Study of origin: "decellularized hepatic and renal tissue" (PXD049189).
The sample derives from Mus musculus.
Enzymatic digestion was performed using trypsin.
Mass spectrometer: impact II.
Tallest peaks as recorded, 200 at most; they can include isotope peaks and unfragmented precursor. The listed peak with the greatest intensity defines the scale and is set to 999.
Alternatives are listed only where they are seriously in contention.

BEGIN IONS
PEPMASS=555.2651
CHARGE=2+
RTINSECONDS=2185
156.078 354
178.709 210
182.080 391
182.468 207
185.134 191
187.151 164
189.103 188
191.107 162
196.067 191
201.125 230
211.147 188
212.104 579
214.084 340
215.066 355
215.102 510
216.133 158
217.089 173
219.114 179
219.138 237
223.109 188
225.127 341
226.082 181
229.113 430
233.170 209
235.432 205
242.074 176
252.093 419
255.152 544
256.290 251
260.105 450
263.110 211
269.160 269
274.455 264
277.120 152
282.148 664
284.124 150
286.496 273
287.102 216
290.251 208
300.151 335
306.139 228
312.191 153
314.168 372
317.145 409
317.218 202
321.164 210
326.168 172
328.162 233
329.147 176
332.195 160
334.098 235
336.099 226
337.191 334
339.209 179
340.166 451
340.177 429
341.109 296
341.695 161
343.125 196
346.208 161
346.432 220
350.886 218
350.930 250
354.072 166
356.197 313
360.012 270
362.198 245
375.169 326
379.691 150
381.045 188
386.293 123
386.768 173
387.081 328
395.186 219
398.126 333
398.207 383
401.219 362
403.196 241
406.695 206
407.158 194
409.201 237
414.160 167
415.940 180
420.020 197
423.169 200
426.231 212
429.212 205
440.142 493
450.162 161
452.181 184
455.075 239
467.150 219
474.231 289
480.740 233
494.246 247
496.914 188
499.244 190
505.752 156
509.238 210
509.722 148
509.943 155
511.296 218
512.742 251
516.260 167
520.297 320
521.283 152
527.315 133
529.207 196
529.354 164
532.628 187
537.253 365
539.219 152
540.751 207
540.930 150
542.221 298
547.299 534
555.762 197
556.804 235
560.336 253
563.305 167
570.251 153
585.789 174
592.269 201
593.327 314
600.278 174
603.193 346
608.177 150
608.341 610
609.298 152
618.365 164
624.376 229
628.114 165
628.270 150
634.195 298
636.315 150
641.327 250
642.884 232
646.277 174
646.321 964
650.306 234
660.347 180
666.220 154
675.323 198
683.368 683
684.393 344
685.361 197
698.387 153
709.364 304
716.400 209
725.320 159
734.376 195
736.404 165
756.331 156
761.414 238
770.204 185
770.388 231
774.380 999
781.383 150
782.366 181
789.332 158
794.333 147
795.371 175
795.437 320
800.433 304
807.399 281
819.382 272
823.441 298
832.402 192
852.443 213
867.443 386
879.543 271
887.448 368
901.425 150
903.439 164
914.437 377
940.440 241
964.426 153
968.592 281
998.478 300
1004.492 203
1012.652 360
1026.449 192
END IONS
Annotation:
* 156.078 = y1
* 269.160 = y2
* 398.207 = y3
* 511.296 = y4
* 608.341 = y5
* 823.441 = y7
* 287.102 = b3
* 398.126 = b4-NH3
Match: GDNQSPIELH (likely, 70%)